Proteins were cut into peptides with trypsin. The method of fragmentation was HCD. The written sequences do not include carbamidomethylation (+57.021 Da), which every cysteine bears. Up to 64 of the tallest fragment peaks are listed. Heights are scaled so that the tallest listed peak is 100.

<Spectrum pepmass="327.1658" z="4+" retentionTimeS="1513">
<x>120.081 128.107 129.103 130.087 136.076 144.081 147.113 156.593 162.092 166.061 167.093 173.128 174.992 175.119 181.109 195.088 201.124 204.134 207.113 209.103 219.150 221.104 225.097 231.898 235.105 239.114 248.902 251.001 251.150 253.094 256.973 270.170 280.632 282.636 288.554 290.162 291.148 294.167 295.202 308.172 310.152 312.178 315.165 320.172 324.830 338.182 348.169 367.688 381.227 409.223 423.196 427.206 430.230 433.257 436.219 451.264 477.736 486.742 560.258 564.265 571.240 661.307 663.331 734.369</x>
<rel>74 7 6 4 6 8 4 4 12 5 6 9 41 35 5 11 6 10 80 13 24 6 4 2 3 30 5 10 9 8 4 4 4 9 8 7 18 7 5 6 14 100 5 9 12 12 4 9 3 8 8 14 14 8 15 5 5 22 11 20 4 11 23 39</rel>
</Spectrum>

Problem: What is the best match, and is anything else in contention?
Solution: SFVTHAVHDHR [99%]

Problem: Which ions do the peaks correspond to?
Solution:
120.081 → imm(F)
156.593 → y2^2+
173.128 → int(VT-CO)
175.119 → y1
181.109 → int(HA-CO)
201.124 → int(VT)
207.113 → a2
209.103 → int(HA)
221.104 → int(TH-H2O)
225.097 → int(HD-CO)
235.105 → b2
239.114 → int(TH)
253.094 → int(HD)
282.636 → y4^2+
291.148 → y7^3+
294.167 → y2-H2O
308.172 → int(HAV)
310.152 → int(THA)
312.178 → y2
320.172 → int(VTH-H2O)
324.830 → y8^3+
338.182 → int(VTH)
367.688 → y6^2+
423.196 → int(AVHD)
427.206 → y3
436.219 → y7^2+
477.736 → y8-H2O^2+
486.742 → y8^2+
564.265 → y4
663.331 → y5
734.369 → y6

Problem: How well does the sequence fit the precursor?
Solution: Computed m/z 327.1666, giving -2.5 ppm error.